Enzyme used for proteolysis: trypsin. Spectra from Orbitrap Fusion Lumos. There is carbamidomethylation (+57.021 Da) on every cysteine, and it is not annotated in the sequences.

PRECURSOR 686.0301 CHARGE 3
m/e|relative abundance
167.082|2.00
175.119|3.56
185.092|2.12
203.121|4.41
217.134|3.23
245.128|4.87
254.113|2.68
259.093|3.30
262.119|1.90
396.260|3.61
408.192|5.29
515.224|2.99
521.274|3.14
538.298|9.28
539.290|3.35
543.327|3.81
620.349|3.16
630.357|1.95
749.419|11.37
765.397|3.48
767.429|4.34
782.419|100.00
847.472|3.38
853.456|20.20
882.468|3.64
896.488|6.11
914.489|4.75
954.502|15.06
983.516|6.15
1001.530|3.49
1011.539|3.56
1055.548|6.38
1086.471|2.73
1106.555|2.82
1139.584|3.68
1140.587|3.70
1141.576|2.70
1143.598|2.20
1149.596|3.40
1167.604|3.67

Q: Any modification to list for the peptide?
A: No modifications to list.

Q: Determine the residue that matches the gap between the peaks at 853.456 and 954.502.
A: It works out to 101.046, which fits threonine (T) (residue mass 101.048).

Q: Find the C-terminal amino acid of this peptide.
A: Arginine [R].

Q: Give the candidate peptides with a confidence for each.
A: EELKGPLFSTTAPFYLSR
Est. probability: 99%
Alternatives: none found

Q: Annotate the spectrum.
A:
* 175.119 = y1
* 245.128 = y2-NH3
* 259.093 = b2
* 396.260 = internal LKGP
* 408.192 = internal PFY
* 521.274 = y4-NH3
* 538.298 = y4
* 749.419 = b7-H2O
* 765.397 = y6-NH3
* 767.429 = b7
* 782.419 = y6
* 853.456 = y7
* 896.488 = b8-H2O
* 914.489 = b8
* 954.502 = y8
* 983.516 = b9-H2O
* 1001.530 = b9
* 1055.548 = y9

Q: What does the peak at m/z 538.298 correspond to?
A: That peak, m/z 538.298, is y4: the last 4 residues (YLSR), charge 1+.

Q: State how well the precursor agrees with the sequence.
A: The theoretical value, m/z 686.0298, yields a relative error of +0.4 ppm.

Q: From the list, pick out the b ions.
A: b2, b7, b8 and b9.